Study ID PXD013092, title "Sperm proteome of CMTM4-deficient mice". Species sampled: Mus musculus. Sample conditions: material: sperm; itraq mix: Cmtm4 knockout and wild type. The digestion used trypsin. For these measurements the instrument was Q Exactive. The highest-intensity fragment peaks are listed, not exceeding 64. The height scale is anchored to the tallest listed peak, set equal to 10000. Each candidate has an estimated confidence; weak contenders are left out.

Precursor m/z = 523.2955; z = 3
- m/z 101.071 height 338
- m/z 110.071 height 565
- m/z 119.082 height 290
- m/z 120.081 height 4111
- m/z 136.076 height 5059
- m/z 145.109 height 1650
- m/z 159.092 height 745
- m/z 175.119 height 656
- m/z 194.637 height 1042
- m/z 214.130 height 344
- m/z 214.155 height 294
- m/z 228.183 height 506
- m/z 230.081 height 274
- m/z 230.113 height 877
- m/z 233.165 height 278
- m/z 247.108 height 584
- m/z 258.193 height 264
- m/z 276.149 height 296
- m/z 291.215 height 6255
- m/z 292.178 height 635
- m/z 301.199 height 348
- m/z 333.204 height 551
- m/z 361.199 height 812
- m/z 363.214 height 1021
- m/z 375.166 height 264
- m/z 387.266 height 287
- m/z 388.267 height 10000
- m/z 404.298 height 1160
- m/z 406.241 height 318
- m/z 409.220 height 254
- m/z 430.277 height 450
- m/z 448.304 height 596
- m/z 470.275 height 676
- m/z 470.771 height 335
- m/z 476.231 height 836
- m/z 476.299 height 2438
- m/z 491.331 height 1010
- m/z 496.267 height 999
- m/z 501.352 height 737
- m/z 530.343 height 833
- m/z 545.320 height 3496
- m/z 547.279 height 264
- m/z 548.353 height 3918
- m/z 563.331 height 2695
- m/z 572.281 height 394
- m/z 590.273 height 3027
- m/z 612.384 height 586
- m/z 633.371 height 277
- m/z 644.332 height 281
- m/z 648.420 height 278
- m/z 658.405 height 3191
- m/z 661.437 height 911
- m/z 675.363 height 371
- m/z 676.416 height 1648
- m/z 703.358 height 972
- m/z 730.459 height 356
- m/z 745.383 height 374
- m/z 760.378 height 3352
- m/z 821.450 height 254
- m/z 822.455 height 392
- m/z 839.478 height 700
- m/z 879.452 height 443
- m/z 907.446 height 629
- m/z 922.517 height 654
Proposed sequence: [iTRAQ4plex]-MAENLGFLGSLK[iTRAQ4plex]
Confidence in the match: 0.99
Mods: an iTRAQ 4-plex tag on the N-terminus and an iTRAQ 4-plex tag on K12 | Cleavages seen: 10 of 11 | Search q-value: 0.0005 | Protein's organism: Mus musculus
Peak assignments: 120.08 -> immonium F | 145.11 -> intact tag | 276.15 -> b1 | 291.22 -> y1 | 404.30 -> y2 | 476.23 -> b3 | 491.33 -> y3 | 530.34 -> y4-H2O | 548.35 -> y4 | 590.27 -> b4 | 661.44 -> y5 | 675.36 -> a5 | 703.36 -> b5 | 760.38 -> b6 | 879.45 -> a7 | 907.45 -> b7